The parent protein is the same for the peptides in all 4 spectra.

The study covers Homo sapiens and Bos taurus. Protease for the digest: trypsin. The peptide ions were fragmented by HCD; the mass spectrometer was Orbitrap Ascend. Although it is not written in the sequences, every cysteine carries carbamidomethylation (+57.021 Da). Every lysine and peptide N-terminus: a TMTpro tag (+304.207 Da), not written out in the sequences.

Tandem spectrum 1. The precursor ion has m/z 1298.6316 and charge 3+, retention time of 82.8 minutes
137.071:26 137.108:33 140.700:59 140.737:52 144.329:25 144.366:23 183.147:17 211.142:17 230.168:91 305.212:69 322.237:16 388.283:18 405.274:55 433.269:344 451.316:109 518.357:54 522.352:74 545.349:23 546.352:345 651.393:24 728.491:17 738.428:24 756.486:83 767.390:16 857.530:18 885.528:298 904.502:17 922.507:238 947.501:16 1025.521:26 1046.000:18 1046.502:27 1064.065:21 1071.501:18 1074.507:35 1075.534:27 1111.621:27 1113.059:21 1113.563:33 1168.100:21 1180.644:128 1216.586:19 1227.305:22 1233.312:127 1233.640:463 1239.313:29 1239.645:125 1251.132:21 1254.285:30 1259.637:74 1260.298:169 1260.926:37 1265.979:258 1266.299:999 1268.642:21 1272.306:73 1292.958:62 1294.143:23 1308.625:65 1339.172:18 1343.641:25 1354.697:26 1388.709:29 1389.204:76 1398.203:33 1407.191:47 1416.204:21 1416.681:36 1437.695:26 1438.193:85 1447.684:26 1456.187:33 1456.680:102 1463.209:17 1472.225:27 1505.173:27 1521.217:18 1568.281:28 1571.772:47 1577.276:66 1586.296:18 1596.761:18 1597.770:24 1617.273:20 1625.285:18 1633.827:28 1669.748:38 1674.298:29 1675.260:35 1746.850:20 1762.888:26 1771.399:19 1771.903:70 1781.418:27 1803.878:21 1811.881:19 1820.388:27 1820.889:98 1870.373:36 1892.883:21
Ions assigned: internal-LP-CO = 183.15, internal-LP = 211.14, cleaved tag = 305.21, a(1) = 405.27, b(1) = 433.27, y(1) = 451.32, a(2) = 518.36, y(2) = 522.35, b(2) = 546.35, y(3) = 651.39, a(4) = 728.49, y(4) = 738.43, b(4) = 756.49, a(5) = 857.53, b(5) = 885.53, y(6)-H2O = 904.50, y(6) = 922.51, y(17)-H3PO4++ = 1025.52, y(16)++ = 1046.00, y(16)++ 13C = 1046.50, b(18)-H3PO4++ = 1064.07, y(7)-H2O = 1071.50, y(17)++ = 1074.51, b(7) = 1111.62, b(18)++ = 1113.06, b(18)++ 13C = 1113.56, b(8)-H3PO4 = 1180.64, y(20)++ = 1216.59, y(22)-H3PO4++ = 1259.64, precursor-NH3+++ = 1292.96, y(22)++ = 1308.63, b(24)-H3PO4++ = 1437.70, b(24)-H3PO4++ 13C = 1438.19, y(25)-H3PO4++ = 1456.19, y(25)-H3PO4++ 13C = 1456.68, y(25)++ = 1505.17, y(12)-H3PO4 = 1571.77, y(12) = 1669.75, b(13) = 1746.85, b(14) = 1803.88
Top candidate: QLPLEPES[Phospho]PSGQVGPRPAPPQEES[Phospho]PSSEAK
Confidence: very strong

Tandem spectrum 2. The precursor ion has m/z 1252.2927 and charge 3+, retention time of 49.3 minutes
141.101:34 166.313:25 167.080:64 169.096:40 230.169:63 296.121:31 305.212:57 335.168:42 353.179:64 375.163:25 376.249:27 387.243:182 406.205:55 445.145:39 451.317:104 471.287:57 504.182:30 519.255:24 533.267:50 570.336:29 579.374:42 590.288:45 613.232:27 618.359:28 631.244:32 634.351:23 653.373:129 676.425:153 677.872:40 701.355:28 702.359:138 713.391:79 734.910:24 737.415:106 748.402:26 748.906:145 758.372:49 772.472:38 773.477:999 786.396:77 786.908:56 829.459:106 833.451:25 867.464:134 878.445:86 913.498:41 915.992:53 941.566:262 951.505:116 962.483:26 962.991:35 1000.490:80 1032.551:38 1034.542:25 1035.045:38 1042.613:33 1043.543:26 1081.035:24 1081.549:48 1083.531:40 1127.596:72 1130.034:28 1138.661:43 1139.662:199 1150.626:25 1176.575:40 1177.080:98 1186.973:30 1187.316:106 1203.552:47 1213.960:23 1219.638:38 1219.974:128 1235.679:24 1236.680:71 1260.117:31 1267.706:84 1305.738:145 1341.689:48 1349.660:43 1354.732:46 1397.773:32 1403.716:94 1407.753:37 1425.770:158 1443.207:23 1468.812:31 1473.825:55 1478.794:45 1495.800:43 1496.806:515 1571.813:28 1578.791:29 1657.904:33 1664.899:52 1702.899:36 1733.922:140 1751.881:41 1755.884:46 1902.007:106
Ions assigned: internal-AP-CO = 141.10, internal-AP = 169.10, cleaved tag = 305.21, internal-PAPS = 353.18, b(1) = 376.25, y(4)++ = 387.24, y(1) = 451.32, y(6)++ = 471.29, internal-PAS[Phospho]PA = 504.18, y(8)++ = 570.34, y(2) = 579.37, internal-PAPS[Phospho]PT = 631.24, b(6)++ = 634.35, y(10)-H3PO4++ = 653.37, y(3) = 676.43, b(7)++ = 677.87, y(10)++ = 702.36, b(8)++ = 713.39, y(12)-H3PO4++ = 737.42, b(9)++ = 748.91, y(4) = 773.48, y(12)++ = 786.40, y(14)-H3PO4++ = 829.46, b(12)-H3PO4++ = 867.46, y(14)++ = 878.45, y(16)-H3PO4++ = 913.50, b(13)-H3PO4++ = 915.99, y(6) = 941.57, b(14)-H3PO4++ = 951.51, y(16)++ = 962.48, y(16)++ 13C = 962.99, b(14)++ = 1000.49, y(7) = 1042.61, b(16)-H3PO4++ = 1043.54, y(19)-H3PO4++ = 1081.04, b(16)-H2O++ = 1083.53, b(18)-H3PO4++ = 1127.60, y(19)++ = 1130.03, b(5) = 1138.66, y(8) = 1139.66, b(18)++ = 1176.58, b(18)++ 13C = 1177.08, precursor-H3PO4+++ = 1219.64, precursor-H3PO4+++ 13C = 1219.97, y(23)-H3PO4++ = 1260.12, b(6) = 1267.71, y(10)-H3PO4 = 1305.74, b(7) = 1354.73, a(8) = 1397.77, y(10) = 1403.72, b(8)-H2O = 1407.75, b(8) = 1425.77, a(9) = 1468.81, y(12)-H3PO4 = 1473.83, b(9)-H2O = 1478.79, b(9) = 1496.81, y(12) = 1571.81, y(14)-H3PO4 = 1657.90, b(11) = 1664.90, b(12)-H3PO4 = 1733.92, y(14) = 1755.88, b(14)-H3PO4 = 1902.01
Top candidate: ASNEKESAAPAS[Phospho]PAPSPAPS[Phospho]PTPAPPQK
Confidence: very strong

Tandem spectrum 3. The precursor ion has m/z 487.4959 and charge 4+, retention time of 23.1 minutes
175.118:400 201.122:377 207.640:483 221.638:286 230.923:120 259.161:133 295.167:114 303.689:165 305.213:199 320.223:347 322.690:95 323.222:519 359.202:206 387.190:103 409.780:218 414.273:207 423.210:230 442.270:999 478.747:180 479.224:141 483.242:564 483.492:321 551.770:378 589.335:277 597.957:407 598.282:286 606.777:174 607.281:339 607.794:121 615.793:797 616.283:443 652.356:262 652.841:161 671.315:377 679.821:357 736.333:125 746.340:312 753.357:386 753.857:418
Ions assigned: y(1) = 175.12, b(1)++ = 221.64, cleaved tag = 305.21, b(3)++ = 359.20, a(1) = 414.27, y(6)++ = 423.21, b(1) = 442.27, b(5)-NH3++ = 478.75, y(7)-NH3++ = 479.22, precursor-NH3++++ = 483.24, precursor-NH3++++ 13C = 483.49, y(8)++ = 551.77, b(2) = 589.34, y(9)-H2O++ = 606.78, y(9)-NH3++ = 607.28, y(9)++ = 615.79, y(10)-NH3++ = 671.32, y(10)++ = 679.82, y(11)++ = 753.36, y(11)++ 13C = 753.86
Top candidate: HFQQQEQERQER
Confidence: very strong

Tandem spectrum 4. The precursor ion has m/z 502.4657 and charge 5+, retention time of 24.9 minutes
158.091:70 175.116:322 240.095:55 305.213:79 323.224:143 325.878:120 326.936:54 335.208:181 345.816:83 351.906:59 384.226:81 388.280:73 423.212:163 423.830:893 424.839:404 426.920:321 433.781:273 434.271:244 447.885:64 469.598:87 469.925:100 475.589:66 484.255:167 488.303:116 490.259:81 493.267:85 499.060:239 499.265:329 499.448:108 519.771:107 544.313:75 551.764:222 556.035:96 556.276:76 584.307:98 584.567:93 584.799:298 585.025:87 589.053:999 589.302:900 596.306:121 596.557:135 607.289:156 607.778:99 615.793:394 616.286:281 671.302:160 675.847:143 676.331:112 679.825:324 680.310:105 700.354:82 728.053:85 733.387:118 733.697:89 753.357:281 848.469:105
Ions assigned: y(1)-NH3 = 158.09, y(1) = 175.12, cleaved tag = 305.21, b(3)+++ = 335.21, b(4)+++ = 384.23, y(6)++ = 423.21, b(5)+++ = 426.92, b(2)++ = 433.78, b(6)+++ = 469.60, precursor-NH3^5 = 499.06, precursor-NH3^5 13C = 499.27, y(8)++ = 551.76, y(9)-NH3++ = 607.29, y(9)++ = 615.79, y(10)-NH3++ = 671.30, y(10)++ = 679.83, y(11)++ = 753.36
Top candidate: EKHFQQQEQERQER
Confidence: very strong

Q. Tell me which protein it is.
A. MAP7 domain-containing protein 1 (MAP7D1, Q3KQU3, Homo sapiens).

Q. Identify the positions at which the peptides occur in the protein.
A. QLPLEPESPSGQVGPRPAPPQEESPSSEAK (63-92), ASNEKESAAPASPAPSPAPSPTPAPPQK (533-560), EKHFQQQEQERQER (695-708), HFQQQEQERQER (697-708).

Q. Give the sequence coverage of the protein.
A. Coverage 9% (72/841 residues).